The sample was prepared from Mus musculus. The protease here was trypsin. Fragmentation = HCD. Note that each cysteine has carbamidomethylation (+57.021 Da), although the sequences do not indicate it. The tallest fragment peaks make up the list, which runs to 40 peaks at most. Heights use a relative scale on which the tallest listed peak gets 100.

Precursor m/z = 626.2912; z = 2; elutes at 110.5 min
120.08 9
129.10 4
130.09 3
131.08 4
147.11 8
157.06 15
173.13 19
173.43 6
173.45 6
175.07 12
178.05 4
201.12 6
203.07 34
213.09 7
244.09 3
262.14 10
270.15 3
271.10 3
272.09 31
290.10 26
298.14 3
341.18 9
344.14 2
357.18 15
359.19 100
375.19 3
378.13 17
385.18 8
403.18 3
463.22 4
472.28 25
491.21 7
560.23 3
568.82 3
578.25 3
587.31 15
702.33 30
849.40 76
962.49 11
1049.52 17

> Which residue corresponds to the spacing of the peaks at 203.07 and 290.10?
Gap 87.03: serine (S), residue mass 87.03.

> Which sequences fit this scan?
SDSLFDDLPDK
Certainty: 0.99

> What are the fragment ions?
- 359.19: y3
- 849.40: y7
- 203.07: b2
- 272.09: b3-H2O
- 702.33: y6
- 290.10: b3
- 472.28: y4
- 173.13: SL-CO internal
- 1049.52: y9
- 378.13: FDD internal
- 587.31: y5
- 175.07: a2
- 962.49: y8
- 262.14: y2
- 341.18: y3-H2O
- 120.08: immonium F
- 147.11: y1
- 385.18: b4-H2O
- 213.09: PD internal
- 491.21: LFDD internal
- 201.12: SL internal
- 463.22: DSLF internal
- 129.10: y1-H2O
- 130.09: y1-NH3
- 375.19: a4
- 403.18: b4
- 344.14: DDL internal

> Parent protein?
X-linked retinitis pigmentosa GTPase regulator (Rpgr, Q9R0X5), residues 642 to 652.

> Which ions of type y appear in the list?
y1, y2, y3, y4, y5, y6, y7, y8 and y9.